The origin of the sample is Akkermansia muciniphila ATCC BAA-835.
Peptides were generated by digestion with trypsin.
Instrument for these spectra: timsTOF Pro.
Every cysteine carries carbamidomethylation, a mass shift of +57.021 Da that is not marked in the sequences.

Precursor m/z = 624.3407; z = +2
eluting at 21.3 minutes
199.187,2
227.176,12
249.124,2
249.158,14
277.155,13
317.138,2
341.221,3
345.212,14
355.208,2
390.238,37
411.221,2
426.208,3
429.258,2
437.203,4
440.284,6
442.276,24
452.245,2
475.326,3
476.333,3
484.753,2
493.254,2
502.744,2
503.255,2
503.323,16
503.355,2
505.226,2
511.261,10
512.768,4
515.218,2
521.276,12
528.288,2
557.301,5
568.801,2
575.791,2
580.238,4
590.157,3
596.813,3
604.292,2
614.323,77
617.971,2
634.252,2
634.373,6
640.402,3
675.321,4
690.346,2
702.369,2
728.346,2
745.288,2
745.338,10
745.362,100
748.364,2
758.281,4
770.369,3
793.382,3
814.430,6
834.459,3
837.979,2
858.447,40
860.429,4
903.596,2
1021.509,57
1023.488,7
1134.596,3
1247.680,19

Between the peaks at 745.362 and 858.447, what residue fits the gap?
The interval measures 113.085 and matches leucine or isoleucine (L/I), residue mass 113.084.

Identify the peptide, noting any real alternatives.
ILYLMGDGPLR
Estimated probability: 0.99
Lower-ranked matches: none found

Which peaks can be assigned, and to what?
227.176: b2
249.158: int LY-CO
277.155: int LY
390.238: b3
442.276: y4
475.326: a4
502.744: y9-NH3²⁺
503.323: b4
511.261: y9²⁺
521.276: int LYLM
557.301: y5
614.323: y6
728.346: y7-NH3
745.362: y7
858.447: y8
1021.509: y9
1134.596: y10
1247.680: precursor

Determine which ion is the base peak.
What appears at m/z 745.362 is y7, namely the last 7 residues (MGDGPLR), charge 1+.